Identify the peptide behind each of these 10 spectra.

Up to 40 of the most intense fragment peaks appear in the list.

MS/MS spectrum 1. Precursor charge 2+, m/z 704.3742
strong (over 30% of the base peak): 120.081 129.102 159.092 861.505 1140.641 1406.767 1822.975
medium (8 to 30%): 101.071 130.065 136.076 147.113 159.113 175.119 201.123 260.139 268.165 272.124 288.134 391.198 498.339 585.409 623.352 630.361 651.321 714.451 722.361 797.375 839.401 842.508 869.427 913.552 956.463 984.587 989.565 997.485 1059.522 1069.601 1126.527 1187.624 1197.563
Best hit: VGDFQGVSLSALSK - fairly high, 90%
Share of listed intensity explained: 23%
Assignments: immonium Q 101.071; immonium F 120.081; a2 129.102; y1 147.113; b3 272.124; y9 861.505; y10 989.565

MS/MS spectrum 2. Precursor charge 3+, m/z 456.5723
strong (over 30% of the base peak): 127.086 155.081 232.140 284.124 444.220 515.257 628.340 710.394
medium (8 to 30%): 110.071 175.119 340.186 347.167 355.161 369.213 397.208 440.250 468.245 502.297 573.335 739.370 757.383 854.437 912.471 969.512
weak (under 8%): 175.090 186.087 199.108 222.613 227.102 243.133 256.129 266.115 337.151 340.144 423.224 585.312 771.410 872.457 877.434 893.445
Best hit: ANNVPTSVATHTR - fairly high, 90%
Share of listed intensity explained: 10%
Assignments: immonium H 110.071; y1 175.119; b2 186.087; y5 585.312; y7 771.410; b9 854.437; y8 872.457; y9 969.512

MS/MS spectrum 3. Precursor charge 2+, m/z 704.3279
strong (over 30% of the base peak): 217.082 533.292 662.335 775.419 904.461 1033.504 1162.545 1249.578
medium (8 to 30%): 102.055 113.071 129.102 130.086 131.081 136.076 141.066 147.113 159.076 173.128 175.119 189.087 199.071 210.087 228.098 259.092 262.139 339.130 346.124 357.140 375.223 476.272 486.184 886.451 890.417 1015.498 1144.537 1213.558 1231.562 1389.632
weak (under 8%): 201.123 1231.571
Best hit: GTSEEELEGTLDK - high, 99%
Share of listed intensity explained: 87%
Assignments: immonium E 102.055; y1-H2O 129.102; y1-NH3 130.086; a2 131.081; b2-H2O 141.066; y1 147.113; b2 159.076; internal TS 189.087; internal SE-H2O 199.071; internal SE 217.082; b3-H2O 228.098; internal EE 259.092; y2 262.139; internal SEE 346.124; b4-H2O 357.140; y3 375.223; y4 476.272; b5-H2O 486.184; y5 533.292; y6 662.335; y7 775.419; y8-H2O 886.451; y8 904.461; y9-H2O 1015.498; y9 1033.504; y10-H2O 1144.537; y10 1162.545; y11-H2O 1231.571; y11 1249.578

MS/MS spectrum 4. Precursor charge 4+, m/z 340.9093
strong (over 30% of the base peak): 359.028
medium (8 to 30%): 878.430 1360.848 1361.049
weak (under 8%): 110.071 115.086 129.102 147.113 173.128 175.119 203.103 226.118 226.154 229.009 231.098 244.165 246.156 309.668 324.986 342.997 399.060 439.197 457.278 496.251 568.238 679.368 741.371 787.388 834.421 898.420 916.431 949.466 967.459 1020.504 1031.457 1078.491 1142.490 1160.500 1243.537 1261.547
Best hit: VTEDEKM(ox)EHAR - fairly high, 90%
Share of listed intensity explained: 14%
Assignments: immonium H 110.071; a2 173.128; y1 175.119; y2 246.156; y6 787.388; y7-H2O 898.420; y7 916.431; y8-CH4SO 967.459; y8 1031.457; y9-H2O 1142.490; y9 1160.500; y10-H2O 1243.537; y10 1261.547

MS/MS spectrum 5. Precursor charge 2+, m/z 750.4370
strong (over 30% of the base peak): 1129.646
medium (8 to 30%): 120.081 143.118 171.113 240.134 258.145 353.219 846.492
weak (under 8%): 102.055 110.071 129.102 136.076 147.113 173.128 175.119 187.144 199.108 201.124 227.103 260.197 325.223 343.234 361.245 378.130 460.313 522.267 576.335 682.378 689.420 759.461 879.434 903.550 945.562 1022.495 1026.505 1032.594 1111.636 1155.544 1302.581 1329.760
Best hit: AVSIPETLLQSTLK - high, 99%
Share of listed intensity explained: 79%
Assignments: immonium E 102.055; y1-H2O 129.102; a2 143.118; y1 147.113; b2 171.113; internal SI-CO 173.128; internal PE-CO 199.108; internal SI 201.124; internal PE 227.103; b3-H2O 240.134; b3 258.145; y2 260.197; y3-H2O 343.234; b4-H2O 353.219; y3 361.245; y5 576.335; internal PETLLQ 682.378; y6 689.420; y8 903.550; y9 1032.594; y10-H2O 1111.636; y10 1129.646; y12 1329.760

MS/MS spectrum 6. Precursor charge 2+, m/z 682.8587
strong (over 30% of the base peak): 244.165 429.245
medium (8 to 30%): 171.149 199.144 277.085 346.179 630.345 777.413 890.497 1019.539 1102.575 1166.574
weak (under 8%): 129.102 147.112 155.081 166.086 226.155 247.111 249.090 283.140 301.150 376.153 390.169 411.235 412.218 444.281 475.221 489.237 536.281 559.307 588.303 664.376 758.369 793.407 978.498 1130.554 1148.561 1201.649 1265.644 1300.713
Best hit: VVMELYADTVPK - high, 99%
Share of listed intensity explained: 33%
Assignments: y1-H2O 129.102; y1 147.112; a2 171.149; b2 199.144; y2-H2O 226.155; y2 244.165; y4 444.281; y5 559.307; y6 630.345; y7 793.407; y10-H2O 1148.561; y10 1166.574; y11 1265.644

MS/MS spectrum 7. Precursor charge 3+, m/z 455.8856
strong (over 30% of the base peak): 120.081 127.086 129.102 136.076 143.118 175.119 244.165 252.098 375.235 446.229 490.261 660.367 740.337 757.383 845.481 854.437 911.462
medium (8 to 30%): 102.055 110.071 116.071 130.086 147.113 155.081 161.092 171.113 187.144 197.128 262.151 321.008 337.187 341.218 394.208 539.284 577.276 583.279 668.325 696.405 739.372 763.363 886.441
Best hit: STYQGFVDSPHK - fairly high, 90%
Share of listed intensity explained: 22%
Assignments: immonium H 110.071; immonium F 120.081; y1-H2O 129.102; y1-NH3 130.086; immonium Y 136.076; y1 147.113; a2 161.092; y5 583.279; y8 886.441

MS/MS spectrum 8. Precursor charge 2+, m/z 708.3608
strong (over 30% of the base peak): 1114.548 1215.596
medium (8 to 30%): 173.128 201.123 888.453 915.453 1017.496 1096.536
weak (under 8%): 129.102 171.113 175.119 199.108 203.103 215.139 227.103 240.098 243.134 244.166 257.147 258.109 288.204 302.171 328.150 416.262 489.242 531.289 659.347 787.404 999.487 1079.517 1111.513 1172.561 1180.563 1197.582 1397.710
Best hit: SITPETQQDQLR - high, 99%
Share of listed intensity explained: 87%
Assignments: internal TP-CO 171.113; a2 173.128; y1 175.119; internal TP 199.108; b2 201.123; internal IT 215.139; internal PE 227.103; y2 288.204; b3 302.171; internal TPE 328.150; y3 416.262; y4 531.289; y5 659.347; y6 787.404; y7 888.453; y8-H2O 999.487; y8 1017.496; y9-H2O 1096.536; y9 1114.548; y10-H2O 1197.582; y10 1215.596

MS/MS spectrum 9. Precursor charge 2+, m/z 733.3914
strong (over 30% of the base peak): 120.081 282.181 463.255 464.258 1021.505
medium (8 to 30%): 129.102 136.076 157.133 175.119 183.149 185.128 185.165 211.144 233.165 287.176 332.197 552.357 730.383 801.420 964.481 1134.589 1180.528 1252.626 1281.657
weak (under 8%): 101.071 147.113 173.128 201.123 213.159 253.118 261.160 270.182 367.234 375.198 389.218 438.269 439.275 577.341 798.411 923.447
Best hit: ALFIGYANQLAER - high, 99%
Share of listed intensity explained: 55%
Assignments: immonium Q 101.071; immonium F 120.081; immonium Y 136.076; a2 157.133; y1 175.119; b2 185.128; internal LF-CO 233.165; internal LF 261.160; b3 332.197; y3 375.198; y6 730.383; y7 801.420; y8 964.481; y9 1021.505; y10 1134.589; y11 1281.657

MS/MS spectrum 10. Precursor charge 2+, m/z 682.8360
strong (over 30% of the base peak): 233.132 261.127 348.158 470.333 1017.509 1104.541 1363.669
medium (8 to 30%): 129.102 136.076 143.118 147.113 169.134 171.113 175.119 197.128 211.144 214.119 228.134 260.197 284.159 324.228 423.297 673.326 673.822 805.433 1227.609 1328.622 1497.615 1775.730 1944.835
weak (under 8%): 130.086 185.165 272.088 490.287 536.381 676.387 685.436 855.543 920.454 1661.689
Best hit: M(ox)ISPDESVTELK - high, 99%
Share of listed intensity explained: 54%
Assignments: y1-H2O 129.102; y1-NH3 130.086; y1 147.113; b2-CH4SO 197.128; a2 233.132; y2 260.197; b2 261.127; b3-CH4SO 284.159; b3 348.158; y4 490.287; parent-H2O++ 673.822; y6 676.387; y7 805.433; y8 920.454; y9 1017.509; y10 1104.541

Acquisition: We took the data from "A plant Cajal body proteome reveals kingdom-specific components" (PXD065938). Organism(s): Nicotiana benthamiana. Cleavage enzyme: trypsin. Charge deconvolution was applied to those fragments whose charge was readable.